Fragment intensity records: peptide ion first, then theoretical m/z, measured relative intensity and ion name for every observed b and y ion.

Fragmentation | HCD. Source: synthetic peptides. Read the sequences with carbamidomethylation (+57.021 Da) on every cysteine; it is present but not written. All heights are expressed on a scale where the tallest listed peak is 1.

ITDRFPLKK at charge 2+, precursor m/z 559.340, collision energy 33
147.1128 = 0.650 y1
215.1390 = 0.070 b2
275.2078 = 0.360 y2
317.1714 = 0.060 b5(2+)
365.6978 = 0.060 b6(2+)
388.2918 = 0.020 y3
394.7607 = 0.090 y6(2+)
452.2742 = 0.020 y7(2+)
485.3446 = 0.070 y4
486.2671 = 0.320 b4
502.7980 = 0.130 y8(2+)
632.4130 = 0.040 y5
633.3355 = 0.400 b5
730.3882 = 0.150 b6
788.5141 = 0.050 y6
843.4723 = 1.000 b7
903.5411 = 0.140 y7
971.5673 = 0.760 b8
1004.5887 = 0.280 y8

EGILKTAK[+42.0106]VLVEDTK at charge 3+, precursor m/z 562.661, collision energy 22
147.1128 = 0.020 y1
187.0713 = 0.080 b2
248.1605 = 0.120 y2
296.1529 = 0.030 y5(2+)
300.1554 = 0.060 b3
352.6949 = 0.330 y6(2+)
363.1874 = 0.020 y3
402.2291 = 0.110 y7(2+)
413.2395 = 0.020 b4
442.2660 = 0.130 b8(2+)
487.2819 = 0.130 y8(2+)
491.8002 = 0.150 b9(2+)
492.2300 = 0.310 y4
548.3422 = 0.060 b10(2+)
591.2985 = 0.900 y5
597.8765 = 0.020 b11(2+)
637.3718 = 0.440 y11(2+)
693.9138 = 0.410 y12(2+)
704.3825 = 1.000 y6
713.4192 = 0.080 b7
750.4558 = 0.080 y13(2+)
778.9666 = 0.090 y14(2+)
803.4509 = 0.490 y7
883.5247 = 0.100 b8
982.5931 = 0.090 b9

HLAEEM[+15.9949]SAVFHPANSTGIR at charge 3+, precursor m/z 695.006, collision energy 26
251.1503 = 0.526 b2
408.2221 = 0.158 y8(2+)
476.7516 = 0.105 y9(2+)
634.7900 = 0.263 b11(2+)
752.3723 = 0.053 y14(2+)
815.4370 = 0.737 y8
816.8936 = 0.105 y15(2+)
881.4149 = 0.158 y16(2+)
916.9334 = 1.000 y17(2+)
952.4959 = 0.158 y9
973.4755 = 0.211 y18(2+)
984.4455 = 0.105 b9
1099.5643 = 0.105 y10
1131.5139 = 0.211 b10

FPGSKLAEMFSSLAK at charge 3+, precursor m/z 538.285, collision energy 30
147.1128 = 0.100 y1
218.1499 = 0.150 y2
326.6869 = 0.080 y6(2+)
331.2340 = 0.080 y3
351.2027 = 0.130 b7(2+)
392.2071 = 0.100 y7(2+)
415.7240 = 0.090 b8(2+)
418.2660 = 0.200 y4
505.2980 = 0.740 y5
517.2769 = 0.330 b5
630.3610 = 0.500 b6
652.3665 = 1.000 y6
701.3981 = 0.350 b7
783.4069 = 0.790 y7
830.4407 = 0.580 b8
912.4495 = 0.420 y8
961.4811 = 0.150 b9
983.4866 = 0.180 y9

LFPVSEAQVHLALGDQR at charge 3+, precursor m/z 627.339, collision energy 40
175.1190 = 0.120 y1
261.1598 = 0.070 b2
303.1775 = 1.000 y2
418.2045 = 0.030 y3
455.2487 = 0.100 y8(2+)
475.2259 = 0.110 y4
504.7829 = 0.020 y9(2+)
588.3100 = 0.120 y5
604.3307 = 0.050 y11(2+)
659.3471 = 0.340 y6
668.8521 = 0.010 y12(2+)
712.3680 = 0.110 y13(2+)
761.9023 = 0.030 y14(2+)
772.4312 = 0.280 y7
909.4901 = 0.310 y8
1008.5585 = 0.110 y9
1136.6171 = 0.050 y10
1207.6542 = 0.040 y11
1336.6968 = 0.010 y12
1423.7288 = 0.030 y13

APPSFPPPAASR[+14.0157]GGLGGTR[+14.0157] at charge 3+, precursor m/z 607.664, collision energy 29
169.0972 = 0.100 b2
189.1346 = 0.020 y1
266.1499 = 0.020 b3
353.1819 = 0.010 b4
500.2504 = 0.060 b5
564.3176 = 0.010 y12(2+)
612.8440 = 0.070 y13(2+)
661.3704 = 0.760 y14(2+)
734.9046 = 0.100 y15(2+)
778.4206 = 0.130 y16(2+)
826.9470 = 1.000 y17(2+)

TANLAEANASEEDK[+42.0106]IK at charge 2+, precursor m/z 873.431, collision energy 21
147.1128 = 0.230 y1
173.0921 = 0.030 b2
260.1969 = 0.140 y2
287.1350 = 0.360 b3
400.2191 = 0.460 b4
430.3024 = 0.090 y3
471.2562 = 0.460 b5
545.3293 = 0.150 y4
600.2988 = 0.350 b6
671.3359 = 0.280 b7
673.8253 = 0.020 y12(2+)
674.3719 = 0.170 y5
730.3674 = 0.110 y13(2+)
785.3788 = 0.170 b8
787.3889 = 0.390 y14(2+)
800.3785 = 0.020 b15(2+)
803.4146 = 0.230 y6
856.4159 = 0.500 b9
890.4465 = 0.780 y7
943.4479 = 0.080 b10
961.4836 = 0.510 y8
1072.4906 = 0.030 b11
1075.5266 = 0.890 y9
1146.5637 = 0.860 y10
1201.5331 = 0.070 b12
1275.6063 = 1.000 y11
1316.5601 = 0.030 b13
1346.6434 = 0.890 y12
1459.7275 = 0.110 y13
1486.6656 = 0.060 b14
1599.7496 = 0.100 b15

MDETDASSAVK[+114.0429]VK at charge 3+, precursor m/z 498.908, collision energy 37
147.1128 = 0.180 y1
246.1812 = 0.290 y2
247.0747 = 0.340 b2
294.1974 = 0.040 y4(2+)
376.1173 = 0.190 b3
477.1650 = 0.060 b4
488.3191 = 1.000 y3
587.3875 = 0.640 y4
592.1919 = 0.280 b5
658.4246 = 0.380 y5
663.2290 = 0.080 b6
745.4567 = 0.340 y6
832.4887 = 0.190 y7
903.5258 = 0.070 y8
1018.5527 = 0.050 y9
1119.6005 = 0.020 y10

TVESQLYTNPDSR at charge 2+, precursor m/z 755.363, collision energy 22
175.1190 = 0.030 y1
201.1234 = 0.390 b2
262.1510 = 0.150 y2
330.1660 = 0.260 b3
377.1779 = 0.030 y3
417.1980 = 0.100 b4
474.2307 = 0.680 y4
545.2566 = 0.190 b5
547.2673 = 0.030 y9(2+)
588.2736 = 0.400 y5
590.7833 = 0.050 y10(2+)
655.3046 = 0.270 y11(2+)
658.3406 = 0.350 b6
689.3213 = 0.720 y6
704.8388 = 0.020 y12(2+)
821.4039 = 0.130 b7
852.3846 = 1.000 y7
922.4517 = 0.070 b8
965.4687 = 0.500 y8
1036.4945 = 0.090 b9
1093.5272 = 0.130 y9
1180.5593 = 0.260 y10
1248.5742 = 0.020 b11
1309.6019 = 0.240 y11

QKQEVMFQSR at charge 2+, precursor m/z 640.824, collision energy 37
175.1190 = 0.260 y1
257.1608 = 0.070 b2
262.1510 = 0.150 y2
385.2194 = 0.060 b3
390.2096 = 0.120 y3
537.2780 = 0.370 y4
576.7952 = 0.060 y9(2+)
668.3185 = 0.740 y5
767.3868 = 0.590 y6
896.4294 = 0.670 y7
1024.4880 = 1.000 y8

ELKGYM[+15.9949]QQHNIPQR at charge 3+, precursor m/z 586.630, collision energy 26
175.1190 = 0.050 y1
243.1339 = 0.050 b2
257.1608 = 0.010 y4(2+)
382.7117 = 0.120 y6(2+)
400.2303 = 0.360 y3
513.3143 = 0.130 y4
566.2662 = 0.060 b9(2+)
584.2880 = 0.100 y9(2+)
623.2877 = 0.070 b10(2+)
627.3573 = 0.260 y5
665.8197 = 0.090 y10(2+)
679.8297 = 0.090 b11(2+)
694.3304 = 1.000 y11(2+)
758.3779 = 0.540 y12(2+)
764.4162 = 0.170 y6
792.3854 = 0.040 b13(2+)
892.4748 = 0.020 y7

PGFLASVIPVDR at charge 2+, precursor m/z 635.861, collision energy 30
155.0815 = 0.310 b2
175.1190 = 0.140 y1
290.1459 = 0.010 y2
302.1499 = 0.720 b3
389.2143 = 0.020 y3
415.2340 = 0.300 b4
486.2671 = 0.790 y4
573.3031 = 0.080 b6
599.3511 = 0.370 y5
672.3715 = 0.060 b7
698.4196 = 0.270 y6
785.4556 = 0.950 b8
856.4887 = 1.000 y8
969.5728 = 0.330 y9
1116.6411 = 0.100 y10
1173.6626 = 0.150 y11